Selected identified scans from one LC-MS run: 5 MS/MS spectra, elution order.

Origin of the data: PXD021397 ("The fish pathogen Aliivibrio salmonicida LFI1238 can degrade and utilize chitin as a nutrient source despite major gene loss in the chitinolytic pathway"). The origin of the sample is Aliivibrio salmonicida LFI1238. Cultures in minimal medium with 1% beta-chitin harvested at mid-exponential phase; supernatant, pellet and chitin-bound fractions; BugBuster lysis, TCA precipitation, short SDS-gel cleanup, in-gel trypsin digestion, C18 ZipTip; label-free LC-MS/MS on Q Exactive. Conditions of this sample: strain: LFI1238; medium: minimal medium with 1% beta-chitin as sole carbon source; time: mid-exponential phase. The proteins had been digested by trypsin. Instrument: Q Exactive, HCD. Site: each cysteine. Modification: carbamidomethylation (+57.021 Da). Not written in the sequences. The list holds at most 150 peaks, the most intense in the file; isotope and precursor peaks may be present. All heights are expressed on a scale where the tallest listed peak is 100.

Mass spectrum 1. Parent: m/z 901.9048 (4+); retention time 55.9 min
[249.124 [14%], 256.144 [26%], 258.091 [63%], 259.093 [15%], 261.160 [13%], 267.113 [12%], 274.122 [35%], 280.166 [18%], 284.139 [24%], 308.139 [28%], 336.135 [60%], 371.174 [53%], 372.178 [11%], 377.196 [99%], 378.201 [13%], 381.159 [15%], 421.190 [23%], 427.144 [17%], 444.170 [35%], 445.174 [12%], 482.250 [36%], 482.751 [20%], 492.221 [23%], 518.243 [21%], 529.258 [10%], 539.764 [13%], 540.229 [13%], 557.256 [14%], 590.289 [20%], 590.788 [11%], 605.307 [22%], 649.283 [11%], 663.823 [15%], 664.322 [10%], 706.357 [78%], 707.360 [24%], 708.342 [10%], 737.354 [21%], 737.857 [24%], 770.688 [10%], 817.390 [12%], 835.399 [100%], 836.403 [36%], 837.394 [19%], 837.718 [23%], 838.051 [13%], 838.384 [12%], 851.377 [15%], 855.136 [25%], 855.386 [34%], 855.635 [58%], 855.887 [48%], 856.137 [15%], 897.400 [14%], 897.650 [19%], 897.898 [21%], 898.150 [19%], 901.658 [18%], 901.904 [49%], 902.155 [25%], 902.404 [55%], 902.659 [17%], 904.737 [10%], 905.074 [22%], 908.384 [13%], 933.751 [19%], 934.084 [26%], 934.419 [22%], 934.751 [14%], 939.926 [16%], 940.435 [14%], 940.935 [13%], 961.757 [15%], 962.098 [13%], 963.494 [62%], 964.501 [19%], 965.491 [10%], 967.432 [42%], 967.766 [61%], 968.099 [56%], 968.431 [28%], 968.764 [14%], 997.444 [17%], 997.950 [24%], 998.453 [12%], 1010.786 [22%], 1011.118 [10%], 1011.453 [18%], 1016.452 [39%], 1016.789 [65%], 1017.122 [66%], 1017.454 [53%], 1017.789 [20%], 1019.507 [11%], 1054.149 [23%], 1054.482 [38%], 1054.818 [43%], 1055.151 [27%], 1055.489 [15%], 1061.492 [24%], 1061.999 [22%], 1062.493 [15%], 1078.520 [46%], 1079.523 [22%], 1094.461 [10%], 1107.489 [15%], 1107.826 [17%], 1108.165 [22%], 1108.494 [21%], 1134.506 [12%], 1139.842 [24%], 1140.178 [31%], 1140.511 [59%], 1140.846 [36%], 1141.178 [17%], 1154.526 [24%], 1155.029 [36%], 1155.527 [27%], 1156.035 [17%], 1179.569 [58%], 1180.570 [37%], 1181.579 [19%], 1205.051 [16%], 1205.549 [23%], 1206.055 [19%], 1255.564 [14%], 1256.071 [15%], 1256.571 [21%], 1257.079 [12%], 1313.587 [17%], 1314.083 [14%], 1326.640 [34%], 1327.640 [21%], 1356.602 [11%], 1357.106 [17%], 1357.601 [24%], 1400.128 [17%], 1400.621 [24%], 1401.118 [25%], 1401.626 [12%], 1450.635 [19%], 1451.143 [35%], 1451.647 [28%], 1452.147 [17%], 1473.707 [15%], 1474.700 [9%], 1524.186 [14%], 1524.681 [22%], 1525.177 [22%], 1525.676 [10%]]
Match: WPCLFTSSDTTGEKDFEEFFTDKETLDMAR picked at isotope +1
Probability correct: 0.99
Modified residues: only the fixed ones
Species: Aliivibrio salmonicida
Neutral mass: 3603.590 Da (M+1 peak)
Peak assignments: 249.124 (internal-FT); 256.144 (a2); 258.091 (internal-PC); 259.093 (internal-EE); 261.160 (internal-LF); 274.122 (internal-CL); 284.139 (b2); 371.174 (internal-PCL); 372.178 (internal-PCL isotope); 377.196 (y3); 378.201 (y3 isotope); 421.190 (internal-CLF); 444.170 (b3); 445.174 (b3 isotope); 482.250 (y8++); 482.751 (y8++ isotope); 492.221 (y4); 518.243 (internal-PCLF); 529.258 (a4); 539.764 (y9++); 557.256 (b4); 590.289 (y10++); 590.788 (y10++ isotope); 605.307 (y5); 663.823 (y11++); 664.322 (y11++ isotope); 706.357 (y6); 707.360 (y6 isotope); 737.354 (y12++); 737.857 (y12++ isotope); 817.390 (y7-H2O); 835.399 (y7); 836.403 (y7 isotope); 855.136 (y29++++); 855.386 (y29++++ isotope); 855.635 (y29++++ 2nd isotope); 855.887 (y29++++ 3rd isotope); 897.400 (precursor-NH3++++); 897.650 (precursor-NH3++++ isotope); 897.898 (precursor-NH3++++ 2nd isotope); 898.150 (precursor-NH3++++ 3rd isotope); 901.658 (precursor++++); 901.904 (precursor++++ isotope); 902.155 (precursor++++ 2nd isotope); 902.404 (precursor++++ 3rd isotope); 904.737 (y23+++); 905.074 (y23+++ isotope); 933.751 (y24+++); 934.084 (y24+++ isotope); 934.419 (y24+++ 2nd isotope); 934.751 (y24+++ 3rd isotope); 939.926 (y15++); 940.435 (y15++ isotope); 940.935 (y15++ 2nd isotope); 963.494 (y8); 964.501 (y8 isotope); 967.432 (y25+++); 967.766 (y25+++ isotope); 968.099 (y25+++ 2nd isotope); 968.431 (y25+++ 3rd isotope); 997.444 (y16++); 997.950 (y16++ isotope); 998.453 (y16++ 2nd isotope); 1016.452 (y26+++); 1016.789 (y26+++ isotope); 1017.122 (y26+++ 2nd isotope); 1017.454 (y26+++ 3rd isotope); 1054.149 (y27+++); 1054.482 (y27+++ isotope); 1054.818 (y27+++ 2nd isotope); 1055.151 (y27+++ 3rd isotope); 1061.492 (y17++); 1061.999 (y17++ isotope); 1062.493 (y17++ 2nd isotope); 1078.520 (y9); 1079.523 (y9 isotope); 1094.461 (b9); 1107.489 (y28+++); 1107.826 (y28+++ isotope); 1108.165 (y28+++ 2nd isotope); 1108.494 (y28+++ 3rd isotope); 1139.842 (y29+++); 1140.178 (y29+++ isotope); 1140.511 (y29+++ 2nd isotope); 1140.846 (y29+++ 3rd isotope); 1154.526 (y19++); 1155.029 (y19++ isotope); 1155.527 (y19++ 2nd isotope); 1156.035 (y19++ 3rd isotope); 1179.569 (y10); 1180.570 (y10 isotope); 1181.579 (y10 2nd isotope); 1205.051 (y20++); 1205.549 (y20++ isotope); 1206.055 (y20++ 2nd isotope); 1255.564 (y21++); 1256.071 (y21++ isotope); 1256.571 (y21++ 2nd isotope); 1257.079 (y21++ 3rd isotope); 1326.640 (y11); 1327.640 (y11 isotope); 1356.602 (y23++); 1357.106 (y23++ isotope); 1357.601 (y23++ 2nd isotope); 1400.128 (y24++); 1400.621 (y24++ isotope); 1401.118 (y24++ 2nd isotope); 1401.626 (y24++ 3rd isotope); 1450.635 (y25++); 1451.143 (y25++ isotope); 1451.647 (y25++ 2nd isotope); 1452.147 (y25++ 3rd isotope); 1473.707 (y12); 1474.700 (y12 isotope); 1524.186 (y26++); 1524.681 (y26++ isotope); 1525.177 (y26++ 2nd isotope); 1525.676 (y26++ 3rd isotope)

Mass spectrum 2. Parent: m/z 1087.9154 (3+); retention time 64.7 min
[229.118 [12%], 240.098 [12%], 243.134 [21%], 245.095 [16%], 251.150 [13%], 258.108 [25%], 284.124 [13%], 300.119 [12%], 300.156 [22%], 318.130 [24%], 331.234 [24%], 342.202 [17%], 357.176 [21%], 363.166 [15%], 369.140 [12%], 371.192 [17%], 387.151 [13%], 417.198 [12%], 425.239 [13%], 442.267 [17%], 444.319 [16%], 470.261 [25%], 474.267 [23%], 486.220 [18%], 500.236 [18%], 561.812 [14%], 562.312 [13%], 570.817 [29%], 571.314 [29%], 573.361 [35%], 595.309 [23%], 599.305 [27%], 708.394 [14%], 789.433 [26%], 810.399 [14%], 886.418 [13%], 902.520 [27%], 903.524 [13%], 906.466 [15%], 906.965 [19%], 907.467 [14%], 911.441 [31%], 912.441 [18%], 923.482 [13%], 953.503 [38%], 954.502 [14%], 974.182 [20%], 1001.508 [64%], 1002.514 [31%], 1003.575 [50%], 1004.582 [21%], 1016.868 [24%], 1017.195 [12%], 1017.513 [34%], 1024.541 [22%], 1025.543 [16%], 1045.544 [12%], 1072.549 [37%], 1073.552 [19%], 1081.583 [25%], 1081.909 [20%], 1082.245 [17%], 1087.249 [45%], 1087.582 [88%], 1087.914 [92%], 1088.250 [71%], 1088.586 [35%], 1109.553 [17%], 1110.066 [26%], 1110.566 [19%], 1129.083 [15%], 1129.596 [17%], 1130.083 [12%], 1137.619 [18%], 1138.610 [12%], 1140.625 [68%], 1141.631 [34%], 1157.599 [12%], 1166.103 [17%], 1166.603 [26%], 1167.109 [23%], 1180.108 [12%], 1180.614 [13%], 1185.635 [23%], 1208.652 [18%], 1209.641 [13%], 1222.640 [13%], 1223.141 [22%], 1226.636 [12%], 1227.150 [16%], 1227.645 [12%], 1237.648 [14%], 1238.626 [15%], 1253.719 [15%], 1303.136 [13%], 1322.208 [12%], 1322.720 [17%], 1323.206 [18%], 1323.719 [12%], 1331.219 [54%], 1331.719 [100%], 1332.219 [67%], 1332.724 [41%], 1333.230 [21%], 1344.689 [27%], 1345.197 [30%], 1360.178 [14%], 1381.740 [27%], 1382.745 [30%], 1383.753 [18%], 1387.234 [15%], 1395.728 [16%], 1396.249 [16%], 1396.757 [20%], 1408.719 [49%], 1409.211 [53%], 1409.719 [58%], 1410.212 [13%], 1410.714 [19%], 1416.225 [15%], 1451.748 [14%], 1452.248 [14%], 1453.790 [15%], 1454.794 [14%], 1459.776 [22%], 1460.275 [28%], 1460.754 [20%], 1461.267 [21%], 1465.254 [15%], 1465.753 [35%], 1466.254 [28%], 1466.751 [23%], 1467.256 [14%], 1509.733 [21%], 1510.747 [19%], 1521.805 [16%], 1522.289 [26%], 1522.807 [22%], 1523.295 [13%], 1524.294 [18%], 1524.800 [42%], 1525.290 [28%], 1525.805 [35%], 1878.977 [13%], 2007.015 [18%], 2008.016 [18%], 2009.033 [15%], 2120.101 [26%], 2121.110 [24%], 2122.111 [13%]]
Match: VLEGAEPITCRPADLLAAELHTLTDELIAK picked at isotope +2
Probability correct: 0.99
Modified residues: only the fixed ones
Species: Aliivibrio salmonicida
Neutral mass: 3260.724 Da (M+2 peak)
Peak assignments: 240.098 (internal-EGA-H2O); 258.108 (internal-EGA); 284.124 (internal-PAD); 300.156 (internal-LEG); 331.234 (y3); 342.202 (b3); 371.192 (internal-LEGA); 387.151 (internal-EGAE); 442.267 (a5); 444.319 (y4); 470.261 (b5); 561.812 (y10-H2O++); 562.312 (y10-H2O++ isotope); 570.817 (y10++); 571.314 (y10++ isotope); 573.361 (y5); 599.305 (b6); 789.433 (y7); 902.520 (y8); 903.524 (y8 isotope); 1003.575 (y9); 1004.582 (y9 isotope); 1081.583 (precursor-NH3+++); 1081.909 (precursor-NH3+++ isotope); 1082.245 (precursor-NH3+++ 2nd isotope); 1087.249 (precursor+++); 1087.582 (precursor+++ isotope); 1087.914 (precursor+++ 2nd isotope); 1088.250 (precursor+++ 3rd isotope); 1129.083 (b21++); 1140.625 (y10); 1141.631 (y10 isotope); 1226.636 (b11); 1227.645 (b11 isotope); 1253.719 (y11); 1322.208 (y24-H2O++); 1322.720 (y24-H2O++ isotope); 1331.219 (y24++); 1331.719 (y24++ isotope); 1332.219 (y24++ 2nd isotope); 1332.724 (y24++ 3rd isotope); 1382.745 (y12); 1383.753 (y12 isotope); 1395.728 (y25++); 1408.719 (b26++); 1409.211 (b26++ isotope); 1409.719 (b26++ 2nd isotope); 1410.212 (b26++ 3rd isotope); 1453.790 (y13); 1454.794 (y13 isotope); 1459.776 (y27++); 1460.275 (y27++ isotope); 1465.254 (b27++); 1465.753 (b27++ isotope); 1466.254 (b27++ 2nd isotope); 1466.751 (b27++ 3rd isotope); 1509.733 (b14); 1510.747 (b14 isotope); 1521.805 (b28++); 1524.294 (y28++); 1524.800 (y28++ isotope); 1525.290 (y28++ 2nd isotope); 1525.805 (y28++ 3rd isotope); 2007.015 (b19); 2008.016 (b19 isotope); 2009.033 (b19 2nd isotope); 2120.101 (b20); 2121.110 (b20 isotope); 2122.111 (b20 2nd isotope)

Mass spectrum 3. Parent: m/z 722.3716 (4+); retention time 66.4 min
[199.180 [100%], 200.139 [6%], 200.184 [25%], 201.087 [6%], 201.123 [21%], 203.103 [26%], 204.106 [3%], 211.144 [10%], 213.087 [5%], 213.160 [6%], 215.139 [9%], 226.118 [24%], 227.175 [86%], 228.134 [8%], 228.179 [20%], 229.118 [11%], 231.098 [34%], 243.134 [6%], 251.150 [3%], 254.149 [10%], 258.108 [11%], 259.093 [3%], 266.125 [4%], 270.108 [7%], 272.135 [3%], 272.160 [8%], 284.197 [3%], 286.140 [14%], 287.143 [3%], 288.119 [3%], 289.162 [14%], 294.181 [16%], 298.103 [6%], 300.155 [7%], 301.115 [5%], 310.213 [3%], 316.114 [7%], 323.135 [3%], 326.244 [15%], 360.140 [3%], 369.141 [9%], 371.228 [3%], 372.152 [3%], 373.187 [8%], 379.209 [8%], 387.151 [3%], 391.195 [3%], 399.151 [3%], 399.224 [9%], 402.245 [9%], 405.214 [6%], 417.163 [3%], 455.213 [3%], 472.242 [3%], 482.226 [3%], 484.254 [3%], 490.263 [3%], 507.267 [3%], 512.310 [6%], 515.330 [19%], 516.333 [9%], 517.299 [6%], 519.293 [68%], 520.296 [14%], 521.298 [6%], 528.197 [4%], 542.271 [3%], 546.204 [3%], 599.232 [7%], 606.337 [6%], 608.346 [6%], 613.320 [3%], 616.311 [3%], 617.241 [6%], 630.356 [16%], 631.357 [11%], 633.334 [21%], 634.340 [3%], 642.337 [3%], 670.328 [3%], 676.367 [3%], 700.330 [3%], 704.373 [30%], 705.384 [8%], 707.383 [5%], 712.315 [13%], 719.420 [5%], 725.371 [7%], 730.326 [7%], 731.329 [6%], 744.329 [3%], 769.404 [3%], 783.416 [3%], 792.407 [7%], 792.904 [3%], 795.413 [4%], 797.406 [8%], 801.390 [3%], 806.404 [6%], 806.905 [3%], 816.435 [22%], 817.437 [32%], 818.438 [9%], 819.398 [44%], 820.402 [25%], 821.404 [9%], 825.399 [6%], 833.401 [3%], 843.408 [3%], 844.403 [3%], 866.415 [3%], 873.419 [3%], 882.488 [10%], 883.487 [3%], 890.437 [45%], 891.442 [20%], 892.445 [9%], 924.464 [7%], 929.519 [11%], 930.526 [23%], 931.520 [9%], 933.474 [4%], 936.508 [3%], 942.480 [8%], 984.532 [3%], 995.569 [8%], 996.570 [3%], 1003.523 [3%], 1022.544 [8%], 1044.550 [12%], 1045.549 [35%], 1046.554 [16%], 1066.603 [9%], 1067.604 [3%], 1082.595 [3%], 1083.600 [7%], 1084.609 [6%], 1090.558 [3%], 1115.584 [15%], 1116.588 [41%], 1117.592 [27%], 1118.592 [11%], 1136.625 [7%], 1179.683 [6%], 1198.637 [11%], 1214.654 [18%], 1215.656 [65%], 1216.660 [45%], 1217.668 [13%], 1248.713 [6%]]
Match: TEEGEALLVQLHQYLASLADANPQFK picked at isotope +1
Probability correct: 0.85
Other candidates: TEEGEALLVQLHQ(+0.98)YLASLADANPQFK, 0.05
Modified residues: none
Species: Aliivibrio salmonicida
Neutral mass: 2885.457 Da (M+1 peak)
Peak assignments (top candidate): 203.103 (a2); 204.106 (a2 isotope); 213.087 (b2-H2O); 231.098 (b2); 254.149 (internal-LAS-H2O); 258.108 (internal-GEA); 272.160 (internal-LAS); 294.181 (y2); 298.103 (internal-EEG-H2O); 300.155 (internal-LAD); 301.115 (internal-DAN); 316.114 (internal-EEG); 326.244 (internal-LLV); 360.140 (b3); 372.152 (internal-ADAN); 373.187 (internal-PQF); 379.209 (internal-QLH); 387.151 (internal-EGEA); 399.151 (b4-H2O); 405.214 (y3-NH3); 417.163 (b4); 507.267 (internal-QLHQ); 519.293 (y4); 520.296 (y4 isotope); 521.298 (y4 2nd isotope); 528.197 (b5-H2O); 542.271 (internal-LHQY); 546.204 (b5); 599.232 (b6-H2O); 616.311 (y5-NH3); 617.241 (b6); 633.334 (y5); 634.340 (y5 isotope); 704.373 (y6); 712.315 (b7-H2O); 730.326 (b7); 731.329 (b7 isotope); 797.406 (b14-H2O++); 801.390 (y7-H2O); 806.404 (b14++); 806.905 (b14++ isotope); 819.398 (y7); 820.402 (y7 isotope); 821.404 (y7 2nd isotope); 825.399 (b8-H2O); 843.408 (b8); 890.437 (y8); 891.442 (y8 isotope); 892.445 (y8 2nd isotope); 924.464 (b9-H2O); 933.474 (b17-NH3++); 942.480 (b9); 1003.523 (y9); 1090.558 (y10)

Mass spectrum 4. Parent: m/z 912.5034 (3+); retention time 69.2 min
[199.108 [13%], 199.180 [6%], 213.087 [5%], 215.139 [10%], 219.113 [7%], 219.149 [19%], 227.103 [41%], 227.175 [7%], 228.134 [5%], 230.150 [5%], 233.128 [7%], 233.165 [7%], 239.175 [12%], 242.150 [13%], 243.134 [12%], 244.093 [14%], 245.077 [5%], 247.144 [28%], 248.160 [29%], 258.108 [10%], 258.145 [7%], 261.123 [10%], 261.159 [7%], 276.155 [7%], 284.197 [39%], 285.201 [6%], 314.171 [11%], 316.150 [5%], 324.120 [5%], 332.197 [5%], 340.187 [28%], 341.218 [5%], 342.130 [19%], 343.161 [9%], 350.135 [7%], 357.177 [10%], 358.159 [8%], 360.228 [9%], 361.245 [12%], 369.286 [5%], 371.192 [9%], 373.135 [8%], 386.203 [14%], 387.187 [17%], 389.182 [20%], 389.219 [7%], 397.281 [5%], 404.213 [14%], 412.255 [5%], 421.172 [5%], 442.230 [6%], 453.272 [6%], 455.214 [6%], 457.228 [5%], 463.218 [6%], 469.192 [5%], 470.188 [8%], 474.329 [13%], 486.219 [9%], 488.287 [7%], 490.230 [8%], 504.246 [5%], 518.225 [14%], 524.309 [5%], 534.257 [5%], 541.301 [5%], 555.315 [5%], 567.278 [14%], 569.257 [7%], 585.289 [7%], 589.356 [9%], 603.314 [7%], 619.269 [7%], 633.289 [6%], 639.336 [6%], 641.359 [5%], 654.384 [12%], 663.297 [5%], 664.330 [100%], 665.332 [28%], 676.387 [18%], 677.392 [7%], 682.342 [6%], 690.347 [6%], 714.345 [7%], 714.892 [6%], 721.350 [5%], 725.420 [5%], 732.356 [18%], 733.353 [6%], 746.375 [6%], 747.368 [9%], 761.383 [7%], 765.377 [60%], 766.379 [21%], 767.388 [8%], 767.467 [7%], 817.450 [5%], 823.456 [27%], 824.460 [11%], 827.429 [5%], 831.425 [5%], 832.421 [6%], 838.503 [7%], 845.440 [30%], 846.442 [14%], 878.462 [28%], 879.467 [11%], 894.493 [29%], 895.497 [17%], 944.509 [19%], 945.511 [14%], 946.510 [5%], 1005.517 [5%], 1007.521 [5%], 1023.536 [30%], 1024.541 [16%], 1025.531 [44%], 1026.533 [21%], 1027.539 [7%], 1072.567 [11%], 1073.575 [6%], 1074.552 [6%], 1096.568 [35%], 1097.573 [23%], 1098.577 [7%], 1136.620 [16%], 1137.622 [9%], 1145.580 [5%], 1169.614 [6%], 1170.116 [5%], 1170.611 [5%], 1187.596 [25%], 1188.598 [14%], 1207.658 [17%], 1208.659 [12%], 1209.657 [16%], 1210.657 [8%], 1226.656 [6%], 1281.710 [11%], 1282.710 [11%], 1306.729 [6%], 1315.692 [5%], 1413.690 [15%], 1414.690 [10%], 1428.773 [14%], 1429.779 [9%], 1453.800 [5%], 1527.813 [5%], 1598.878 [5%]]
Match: LAVLGAELAADKEFVALEAFSDLITK picked at isotope +1
Probability correct: 0.99
Modified residues: none
Species: Aliivibrio salmonicida
Neutral mass: 2734.488 Da (M+1 peak)
Peak assignments: 230.150 (y2-H2O); 242.150 (internal-LGA); 248.160 (y2); 258.108 (internal-GAE); 284.197 (b3); 285.201 (b3 isotope); 314.171 (internal-AEL); 316.150 (internal-SDL); 341.218 (internal-AVLG); 350.135 (internal-FSD); 361.245 (y3); 369.286 (a4); 371.192 (internal-LGAE); 386.203 (internal-AADK); 397.281 (b4); 421.172 (internal-AFSD); 463.218 (internal-FSDL); 474.329 (y4); 589.356 (y5); 641.359 (b13++); 654.384 (b7); 676.387 (y6); 677.392 (y6 isotope); 714.892 (b14++); 767.467 (b8); 823.456 (y7); 824.460 (y7 isotope); 838.503 (b9); 894.493 (y8); 895.497 (y8 isotope); 1005.517 (y9-H2O); 1023.536 (y9); 1024.541 (y9 isotope); 1136.620 (y10); 1137.622 (y10 isotope); 1169.614 (y22++); 1170.116 (y22++ isotope); 1170.611 (y22++ 2nd isotope); 1207.658 (y11); 1208.659 (y11 isotope); 1209.657 (y11 2nd isotope); 1210.657 (y11 3rd isotope); 1281.710 (b13); 1282.710 (b13 isotope); 1306.729 (y12); 1428.773 (b14); 1429.779 (b14 isotope); 1453.800 (y13); 1598.878 (b16)

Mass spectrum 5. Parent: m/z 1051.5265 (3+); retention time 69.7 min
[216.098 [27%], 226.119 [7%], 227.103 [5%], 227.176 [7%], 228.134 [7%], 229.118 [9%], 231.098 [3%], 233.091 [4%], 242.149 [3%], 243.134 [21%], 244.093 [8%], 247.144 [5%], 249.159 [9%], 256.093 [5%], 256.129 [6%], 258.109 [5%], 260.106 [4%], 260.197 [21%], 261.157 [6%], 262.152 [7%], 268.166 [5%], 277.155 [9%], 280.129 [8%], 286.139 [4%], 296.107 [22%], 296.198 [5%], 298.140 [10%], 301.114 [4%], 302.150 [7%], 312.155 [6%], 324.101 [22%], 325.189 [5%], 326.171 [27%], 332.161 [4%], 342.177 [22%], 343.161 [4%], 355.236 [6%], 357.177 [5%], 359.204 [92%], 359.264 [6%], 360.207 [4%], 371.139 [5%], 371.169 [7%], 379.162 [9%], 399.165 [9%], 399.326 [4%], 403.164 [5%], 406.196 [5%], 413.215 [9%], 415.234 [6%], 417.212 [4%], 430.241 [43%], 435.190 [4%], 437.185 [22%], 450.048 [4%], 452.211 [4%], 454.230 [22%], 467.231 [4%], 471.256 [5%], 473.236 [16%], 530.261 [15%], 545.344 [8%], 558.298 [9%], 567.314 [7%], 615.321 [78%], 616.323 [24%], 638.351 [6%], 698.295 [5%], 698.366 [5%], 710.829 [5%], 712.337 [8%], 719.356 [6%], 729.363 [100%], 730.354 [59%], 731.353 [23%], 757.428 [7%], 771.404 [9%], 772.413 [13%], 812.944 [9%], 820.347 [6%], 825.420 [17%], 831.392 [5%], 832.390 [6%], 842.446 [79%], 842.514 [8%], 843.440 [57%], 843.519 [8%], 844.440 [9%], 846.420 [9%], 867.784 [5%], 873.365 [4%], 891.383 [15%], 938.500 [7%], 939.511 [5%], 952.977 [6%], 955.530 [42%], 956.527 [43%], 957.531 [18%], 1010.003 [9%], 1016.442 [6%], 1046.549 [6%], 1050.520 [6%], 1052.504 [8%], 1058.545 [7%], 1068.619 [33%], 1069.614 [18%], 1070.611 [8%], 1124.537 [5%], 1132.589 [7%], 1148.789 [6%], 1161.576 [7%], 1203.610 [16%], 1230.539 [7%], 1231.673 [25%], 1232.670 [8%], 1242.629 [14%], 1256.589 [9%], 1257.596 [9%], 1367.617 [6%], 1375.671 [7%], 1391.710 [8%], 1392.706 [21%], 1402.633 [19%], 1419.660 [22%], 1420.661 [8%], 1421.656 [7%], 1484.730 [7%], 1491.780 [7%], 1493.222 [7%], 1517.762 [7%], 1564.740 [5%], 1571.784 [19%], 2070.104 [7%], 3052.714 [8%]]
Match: GFPIDQLANNADYLEVCYILLNGQAPSR picked at isotope +1
Probability correct: 0.99
Modified residues: only the fixed ones
Species: Aliivibrio salmonicida
Neutral mass: 3151.558 Da (M+1 peak)
Peak assignments: 216.098 (internal-DQ-CO); 227.176 (internal-IL); 228.134 (internal-LN); 229.118 (internal-ID); 242.149 (internal-QL); 243.134 (internal-LE); 244.093 (internal-DQ); 249.159 (internal-YL-CO); 256.129 (internal-APS); 260.106 (internal-VC); 262.152 (y2); 277.155 (internal-YL); 296.107 (internal-CY-CO); 301.114 (internal-NAD); 302.150 (b3); 324.101 (internal-CY); 326.171 (internal-PID); 342.177 (y3-NH3); 357.177 (internal-IDQ); 359.204 (y3); 360.207 (y3 isotope); 371.169 (internal-ANNA); 406.196 (internal-YLE); 413.215 (y4-NH3); 415.234 (b4); 430.241 (y4); 437.185 (internal-CYI); 454.230 (internal-PIDQ); 473.236 (internal-FPID); 530.261 (b5); 558.298 (y5); 567.314 (internal-PIDQL); 615.321 (y6); 616.323 (y6 isotope); 638.351 (internal-PIDQLA); 712.337 (y7-NH3); 729.363 (y7); 771.404 (b7); 772.413 (b7 isotope); 825.420 (b8-NH3); 842.446 (b8); 938.500 (y9-NH3); 939.511 (y9-NH3 isotope); 955.530 (y9); 956.527 (y9 isotope); 957.531 (y9 2nd isotope); 1068.619 (y10); 1069.614 (y10 isotope); 1070.611 (y10 2nd isotope); 1124.537 (b11-NH3); 1231.673 (y11); 1232.670 (y11 isotope); 1256.589 (b12); 1257.596 (b12 isotope); 1391.710 (y12); 1392.706 (y12 isotope); 1402.633 (b13-NH3); 1419.660 (b13); 1420.661 (b13 isotope); 1421.656 (b13 2nd isotope)